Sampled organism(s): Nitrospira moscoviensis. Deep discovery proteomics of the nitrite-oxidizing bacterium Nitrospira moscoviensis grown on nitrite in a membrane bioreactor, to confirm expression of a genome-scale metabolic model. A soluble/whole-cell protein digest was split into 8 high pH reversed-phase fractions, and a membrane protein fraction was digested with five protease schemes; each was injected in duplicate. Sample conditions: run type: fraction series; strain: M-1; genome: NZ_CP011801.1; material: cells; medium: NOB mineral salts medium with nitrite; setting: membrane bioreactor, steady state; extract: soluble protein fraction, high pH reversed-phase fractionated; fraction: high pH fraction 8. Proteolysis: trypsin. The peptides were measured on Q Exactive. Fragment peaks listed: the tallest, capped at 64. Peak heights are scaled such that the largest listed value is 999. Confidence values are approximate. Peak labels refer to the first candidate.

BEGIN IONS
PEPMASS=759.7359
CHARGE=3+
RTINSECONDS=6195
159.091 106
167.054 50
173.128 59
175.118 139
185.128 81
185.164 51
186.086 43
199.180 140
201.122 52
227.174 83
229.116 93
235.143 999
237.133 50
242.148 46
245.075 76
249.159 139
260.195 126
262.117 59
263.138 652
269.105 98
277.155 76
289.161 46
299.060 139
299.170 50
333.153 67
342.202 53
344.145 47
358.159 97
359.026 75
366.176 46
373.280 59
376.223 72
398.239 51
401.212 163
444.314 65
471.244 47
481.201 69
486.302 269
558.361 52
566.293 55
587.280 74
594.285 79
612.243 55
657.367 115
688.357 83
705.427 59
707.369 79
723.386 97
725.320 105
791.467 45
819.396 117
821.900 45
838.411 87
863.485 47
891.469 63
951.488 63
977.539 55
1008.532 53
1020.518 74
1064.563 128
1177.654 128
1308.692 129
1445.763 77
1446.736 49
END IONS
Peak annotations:
ion	m/z
y2	260.195
y3	373.280
y4	444.314
y5	558.361
y6	705.427
y8	863.485
y9	977.539
y10	1064.563
y11	1177.654
y12	1308.692
y13	1445.763
y13++	723.386
y17++	951.488
b2	263.138
b3	376.223
a2	235.143
internal-LS-CO	173.128
internal-AL	185.128
internal-NA	186.086
internal-II-CO	199.180
internal-LS	201.122
internal-II	227.174
internal-ID	229.116
internal-VH	237.133
internal-DE	245.075
internal-YI-CO	249.159
internal-FN	262.117
internal-HM	269.105
internal-YI	277.155
internal-NAL	299.170
internal-AFN	333.153
internal-IID	342.202
internal-DEV	344.145
internal-IDE	358.159
internal-EVH	366.176
internal-IIDE	471.244
internal-DEVH	481.201
Top candidate: VYIIDEVHMLSNSAFNALLK (confidence 0.99)
Mods: none
Chemical formula: C104H165N25O30S
Theoretical neutral mass: 2276.1875 Da
Precursor mass error: -0.7 ppm
Explained intensity: 65%
Protein: DNA polymerase III subunit gamma/tau (dnaX, A0A0K2G706)
Order taken from the database: V1-Y2, I4-V7, S13-A14, L19-K20